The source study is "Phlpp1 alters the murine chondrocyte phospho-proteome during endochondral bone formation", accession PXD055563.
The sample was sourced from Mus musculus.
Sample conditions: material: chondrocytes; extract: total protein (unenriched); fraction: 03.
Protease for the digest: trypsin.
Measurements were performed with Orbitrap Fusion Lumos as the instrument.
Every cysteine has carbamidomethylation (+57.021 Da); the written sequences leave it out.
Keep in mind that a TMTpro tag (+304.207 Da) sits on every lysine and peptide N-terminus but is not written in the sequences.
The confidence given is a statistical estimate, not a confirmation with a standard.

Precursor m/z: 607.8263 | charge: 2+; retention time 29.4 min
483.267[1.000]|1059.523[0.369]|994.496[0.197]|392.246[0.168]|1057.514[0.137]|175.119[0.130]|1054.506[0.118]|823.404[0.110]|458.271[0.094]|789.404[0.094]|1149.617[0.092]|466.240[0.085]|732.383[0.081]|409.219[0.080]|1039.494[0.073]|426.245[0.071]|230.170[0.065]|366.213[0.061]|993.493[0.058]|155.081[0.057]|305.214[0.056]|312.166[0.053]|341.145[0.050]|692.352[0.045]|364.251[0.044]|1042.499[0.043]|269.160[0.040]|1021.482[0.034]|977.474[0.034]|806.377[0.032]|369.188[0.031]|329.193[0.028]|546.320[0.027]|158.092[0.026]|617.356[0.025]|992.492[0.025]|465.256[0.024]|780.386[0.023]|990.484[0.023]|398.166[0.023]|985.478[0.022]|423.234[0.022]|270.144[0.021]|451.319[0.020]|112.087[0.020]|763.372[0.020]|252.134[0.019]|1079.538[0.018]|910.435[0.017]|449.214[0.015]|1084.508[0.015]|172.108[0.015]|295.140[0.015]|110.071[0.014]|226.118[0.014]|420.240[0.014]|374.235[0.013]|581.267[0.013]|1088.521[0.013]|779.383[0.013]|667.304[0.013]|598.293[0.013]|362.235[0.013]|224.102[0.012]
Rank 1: SPGADGPPGR
Probability: 99%
Molecular formula: C45[13C]7H84N14[15N]2O17
Explained intensity: 55%
Bond coverage: 7 of 9
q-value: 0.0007
Protein's organism: Mus musculus
Observed mass: 1213.638 Da
Specificity: one end was not made by the enzyme
Stretches of unproven order: P2-G3, P8-G9
Fragment ions: 112.087 -> imm R-NH3; 155.081 -> internal PG; 158.092 -> y(1)-NH3+; 175.119 -> y(1)+; 226.118 -> internal PGA; 252.134 -> internal GPP; 305.214 -> intact tag; 312.166 -> y(3)-NH3+; 329.193 -> y(3)+; 341.145 -> internal PGAD; 364.251 -> a(1)+; 392.246 -> b(1)+; 398.166 -> internal PGADG; 409.219 -> y(4)-NH3+; 426.245 -> y(4)+; 466.240 -> y(5)-NH3+; 483.267 -> y(5)+; 546.320 -> b(3)+; 581.267 -> y(6)-NH3+; 598.293 -> y(6)+; 617.356 -> b(4)+; 732.383 -> b(5)+; 789.404 -> b(6)+; 806.377 -> y(9)-NH3+; 823.404 -> y(9)+